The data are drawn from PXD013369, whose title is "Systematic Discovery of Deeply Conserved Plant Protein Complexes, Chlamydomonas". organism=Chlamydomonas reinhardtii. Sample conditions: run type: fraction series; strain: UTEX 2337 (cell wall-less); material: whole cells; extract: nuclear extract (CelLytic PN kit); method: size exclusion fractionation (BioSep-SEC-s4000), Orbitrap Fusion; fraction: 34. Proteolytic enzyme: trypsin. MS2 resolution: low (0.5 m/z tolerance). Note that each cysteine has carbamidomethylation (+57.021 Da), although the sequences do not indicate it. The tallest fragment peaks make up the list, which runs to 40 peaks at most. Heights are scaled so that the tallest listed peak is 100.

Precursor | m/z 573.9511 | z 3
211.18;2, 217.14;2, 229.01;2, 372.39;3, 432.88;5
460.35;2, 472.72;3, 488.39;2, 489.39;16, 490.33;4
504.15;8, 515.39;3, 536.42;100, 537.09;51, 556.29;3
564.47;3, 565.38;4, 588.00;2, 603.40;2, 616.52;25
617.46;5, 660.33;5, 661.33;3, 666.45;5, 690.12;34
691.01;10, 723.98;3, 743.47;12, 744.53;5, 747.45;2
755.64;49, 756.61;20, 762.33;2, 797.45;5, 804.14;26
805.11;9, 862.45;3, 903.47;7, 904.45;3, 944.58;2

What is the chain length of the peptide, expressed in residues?
The peptide has 14 residues.

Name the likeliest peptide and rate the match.
LPMFGCRDPMQVLR
Est. probability: 99%

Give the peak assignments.
536.42 y13^3; 755.64 y12^2; 690.12 y11^2; 804.14 y13^2; 616.52 y10^2; 489.39 b8^2 or b4; 743.47 y6; 744.53 y6 iso1; 862.45 b7; 515.39 y4; 372.39 y6^2; 588.00 y9^2; 211.18 b2